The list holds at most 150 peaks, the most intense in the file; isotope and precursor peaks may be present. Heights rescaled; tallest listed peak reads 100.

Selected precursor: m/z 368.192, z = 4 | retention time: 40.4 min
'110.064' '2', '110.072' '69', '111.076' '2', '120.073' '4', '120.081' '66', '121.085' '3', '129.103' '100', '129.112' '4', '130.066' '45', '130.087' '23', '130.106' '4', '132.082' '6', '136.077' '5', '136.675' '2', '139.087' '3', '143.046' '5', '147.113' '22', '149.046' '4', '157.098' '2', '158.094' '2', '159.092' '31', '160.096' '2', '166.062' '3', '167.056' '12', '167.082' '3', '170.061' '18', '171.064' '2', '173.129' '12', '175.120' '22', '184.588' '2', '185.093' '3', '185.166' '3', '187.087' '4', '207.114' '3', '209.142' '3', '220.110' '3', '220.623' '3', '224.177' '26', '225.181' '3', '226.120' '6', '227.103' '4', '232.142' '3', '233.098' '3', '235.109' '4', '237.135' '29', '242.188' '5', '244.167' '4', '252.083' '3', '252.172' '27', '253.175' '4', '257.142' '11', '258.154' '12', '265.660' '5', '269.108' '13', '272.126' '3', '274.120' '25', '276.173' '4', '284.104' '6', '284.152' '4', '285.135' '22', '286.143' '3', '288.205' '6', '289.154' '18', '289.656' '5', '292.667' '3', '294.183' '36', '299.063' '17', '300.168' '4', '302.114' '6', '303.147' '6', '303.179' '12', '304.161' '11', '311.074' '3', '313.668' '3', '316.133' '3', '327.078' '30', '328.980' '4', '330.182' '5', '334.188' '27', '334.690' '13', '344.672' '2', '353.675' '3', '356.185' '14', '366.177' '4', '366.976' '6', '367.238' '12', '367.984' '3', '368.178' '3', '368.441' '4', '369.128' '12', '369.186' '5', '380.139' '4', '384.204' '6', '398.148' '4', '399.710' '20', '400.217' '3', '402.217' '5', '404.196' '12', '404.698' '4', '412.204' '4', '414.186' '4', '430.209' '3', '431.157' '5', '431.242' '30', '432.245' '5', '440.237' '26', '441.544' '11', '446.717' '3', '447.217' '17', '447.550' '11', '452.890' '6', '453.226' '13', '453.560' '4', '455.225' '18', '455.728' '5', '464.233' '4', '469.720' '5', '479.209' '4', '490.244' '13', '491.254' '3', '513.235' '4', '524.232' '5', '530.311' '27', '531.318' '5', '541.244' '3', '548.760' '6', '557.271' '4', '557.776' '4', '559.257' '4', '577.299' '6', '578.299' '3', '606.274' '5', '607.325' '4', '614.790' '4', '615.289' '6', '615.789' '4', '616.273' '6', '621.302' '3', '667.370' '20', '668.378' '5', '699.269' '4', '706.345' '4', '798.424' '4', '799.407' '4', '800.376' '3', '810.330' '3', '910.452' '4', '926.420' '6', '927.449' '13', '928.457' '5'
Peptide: LKDWEMHVHFK - confident, 99%
Calculated mass: 1468.7285 Da | Protein match: Vesicular integral-membrane protein VIP36 (LMAN2, Q12907) | Position in protein: 109-119 | Protein's organism: Homo sapiens | Residues whose order the peaks leave open: none
Assigned peaks: 110.072 immonium H, 111.076 immonium H M+1, 120.081 immonium F, 121.085 immonium F M+1, 129.103 y1-H2O, 130.087 y1-NH3, 147.113 y1, 159.092 immonium W, 160.096 immonium W M+1, 224.177 b2-H2O, 225.181 b2-H2O M+1, 242.188 b2, 265.660 y4²⁺, 276.173 y2-H2O, 294.183 y2, 334.188 y5²⁺, 334.690 y5²⁺ M+1, 368.178 internal MHV, 380.139 internal EMH-H2O, 384.204 internal VHF, 398.148 internal EMH, 399.710 y6²⁺, 430.209 internal KDW, 431.157 internal DWE, 431.242 y3, 432.245 y3 M+1, 452.890 y10³⁺, 455.225 y7-H2O²⁺, 455.728 y7-H2O²⁺ M+1, 464.233 y7²⁺, 530.311 y4, 531.318 y4 M+1, 548.760 y8-NH3²⁺, 557.271 y8²⁺, 557.776 y8²⁺ M+1, 559.257 internal KDWE, 606.274 y9-NH3²⁺, 614.790 y9²⁺, 615.289 y9²⁺ M+1, 615.789 y9²⁺ M+2, 667.370 y5, 668.378 y5 M+1, 927.449 y7, 928.457 y7 M+1

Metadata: This sample is of Homo sapiens origin. Frag. method: HCD.